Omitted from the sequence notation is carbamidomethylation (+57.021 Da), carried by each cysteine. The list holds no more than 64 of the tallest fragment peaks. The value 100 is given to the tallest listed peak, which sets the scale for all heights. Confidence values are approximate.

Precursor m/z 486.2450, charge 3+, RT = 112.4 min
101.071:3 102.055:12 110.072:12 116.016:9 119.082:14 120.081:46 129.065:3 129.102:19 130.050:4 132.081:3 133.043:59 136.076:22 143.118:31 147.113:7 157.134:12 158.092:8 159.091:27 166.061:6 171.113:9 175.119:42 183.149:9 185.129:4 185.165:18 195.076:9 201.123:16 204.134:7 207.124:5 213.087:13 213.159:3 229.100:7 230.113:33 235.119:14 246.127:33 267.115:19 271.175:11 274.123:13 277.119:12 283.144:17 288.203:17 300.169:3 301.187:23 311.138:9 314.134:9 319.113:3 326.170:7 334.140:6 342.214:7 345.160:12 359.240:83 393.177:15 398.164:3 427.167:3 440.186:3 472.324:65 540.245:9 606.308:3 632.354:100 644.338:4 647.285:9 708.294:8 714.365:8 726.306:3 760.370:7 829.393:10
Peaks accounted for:
175.119: y1
288.203: y2
359.240: y3
472.324: y4
632.354: y5
230.113: b2
393.177: b3
540.245: b4
726.306: b6
158.092: y1-NH3
271.175: y2-NH3
342.214: y3-NH3
213.087: b2-NH3
708.294: b6-H2O
157.134: internal IA-CO
185.129: internal IA
246.127: internal CI-CO
274.123: internal CI
277.119: internal FE
283.144: internal YF-CO
311.138: internal YF
334.140: internal FEG
345.160: internal CIA
101.071: immonium Q
102.055: immonium E
120.081: immonium F
133.043: immonium C(cam)
136.076: immonium Y
Top hit: TQYFEGVCIAIR [confident]
Mods: only the fixed ones
Molecular formula: C65H101N17O19S
Calculated monoisotopic mass: 1455.7180 Da
Intensity explained: 66%
Backbone bonds with an ion: 9 of 11
From protein: Large ribosomal subunit protein bL19 (rplS, P56044)
Protein positions: 42-53
Neutral mass: 1455.713 Da

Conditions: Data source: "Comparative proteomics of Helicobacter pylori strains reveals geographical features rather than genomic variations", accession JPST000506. Sample conditions: organism: Helicobacter pylori. The peptides come from proteins digested with trypsin.